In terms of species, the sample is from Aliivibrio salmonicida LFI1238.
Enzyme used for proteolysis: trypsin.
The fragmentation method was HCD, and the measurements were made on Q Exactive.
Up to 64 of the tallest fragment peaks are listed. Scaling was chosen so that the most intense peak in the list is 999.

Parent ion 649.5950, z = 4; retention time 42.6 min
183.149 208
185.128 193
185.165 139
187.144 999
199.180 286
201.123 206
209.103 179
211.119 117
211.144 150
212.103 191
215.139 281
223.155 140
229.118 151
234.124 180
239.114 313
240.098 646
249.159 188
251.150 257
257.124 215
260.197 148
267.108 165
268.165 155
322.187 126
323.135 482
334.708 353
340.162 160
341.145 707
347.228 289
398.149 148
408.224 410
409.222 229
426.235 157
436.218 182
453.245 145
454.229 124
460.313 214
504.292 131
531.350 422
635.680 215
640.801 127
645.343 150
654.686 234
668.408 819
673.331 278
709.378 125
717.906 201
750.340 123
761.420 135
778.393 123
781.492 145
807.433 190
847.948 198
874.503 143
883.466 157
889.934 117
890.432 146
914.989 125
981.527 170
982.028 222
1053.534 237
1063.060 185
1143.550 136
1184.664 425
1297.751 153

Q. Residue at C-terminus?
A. Lysine, symbol K.

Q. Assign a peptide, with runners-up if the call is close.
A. QQTIYGPLMEHISTNTIHALSIK
Probability: 99%

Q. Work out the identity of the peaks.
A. 260.197 [y2] | 347.228 [y3] | 460.313 [y4] | 531.350 [y5] | 668.408 [y6] | 334.708 [y6^2] | 781.492 [y7] | 1184.664 [y11] | 1297.751 [y12] | 717.906 [y13^2] | 847.948 [y15^2] | 635.680 [y17^3] | 981.527 [y18^2] | 654.686 [y18^3] | 1063.060 [y19^2] | 257.124 [b2] | 239.114 [b2-H2O] | 240.098 [b2-NH3] | 340.162 [b3-H2O] | 341.145 [b3-NH3] | 453.245 [b4-H2O] | 454.229 [b4-NH3] | 673.331 [b6-H2O] | 883.466 [b8-H2O] | 1143.550 [b10-H2O] | 645.343 [prec-NH3^4] | 183.149 [int PL-CO] | 185.128 [int AL] | 187.144 [int TI-CO] | 201.123 [int IS] | 209.103 [int HA] | 211.144 [int PL] | 215.139 [int TI] | 223.155 [int HI-CO] | 251.150 [int HI] | 267.108 [int EH] | 268.165 [int GPL] | 322.187 [int IHA] | 398.149 [int MEH] | 409.222 [int HALS] | 982.028 [y18^2 M+1]